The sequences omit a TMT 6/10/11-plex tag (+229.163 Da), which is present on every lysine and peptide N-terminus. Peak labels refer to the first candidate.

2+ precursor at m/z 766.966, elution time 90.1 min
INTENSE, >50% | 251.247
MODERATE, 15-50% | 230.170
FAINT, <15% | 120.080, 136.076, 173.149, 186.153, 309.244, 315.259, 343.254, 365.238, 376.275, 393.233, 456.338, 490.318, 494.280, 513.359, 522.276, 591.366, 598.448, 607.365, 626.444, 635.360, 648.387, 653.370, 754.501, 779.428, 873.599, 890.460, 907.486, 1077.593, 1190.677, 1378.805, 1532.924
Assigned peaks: 230.170: tag ion; 343.254: b1; 315.259: a1; 513.359: b3; 648.387: y4; 754.501: b5; 456.338: b2; 779.428: y5; 626.444: b4; 376.275: y1; 1077.593: y8; 598.448: a4; 1532.924: parent; 490.318: y2; 1190.677: y9; 907.486: y6; 890.460: y6-NH3; 591.366: y3
Interpretation: IIGLQMGTNK
Assignment confidence: confident, 99%
Modified residues: only the fixed ones
Chemical formula: C62[13C]8H123N15[15N]2O18S
Calculated monoisotopic mass: 1531.9162 Da
Explained intensity: 38%
Bond coverage: 9 of 9
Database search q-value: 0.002
Protein match: Calponin-1 (CNN1, P51911)
Position in protein: 163-172
Organism: Homo sapiens
Precursor neutral mass: 1531.917 Da
Order not fixed by the main ion series: none

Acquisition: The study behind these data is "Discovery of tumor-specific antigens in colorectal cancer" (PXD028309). Biological source: Homo sapiens. Sample details: material: colon tissue (tumor and matched normal adjacent tissue); clinical group: colorectal cancer patient; extract: MHC class I immunoprecipitation (W6/32); tmt channels: normal adjacent tissue (126) and tumor (127N). The peptides result from digestion with trypsin. Source instrument: Orbitrap Exploris 480.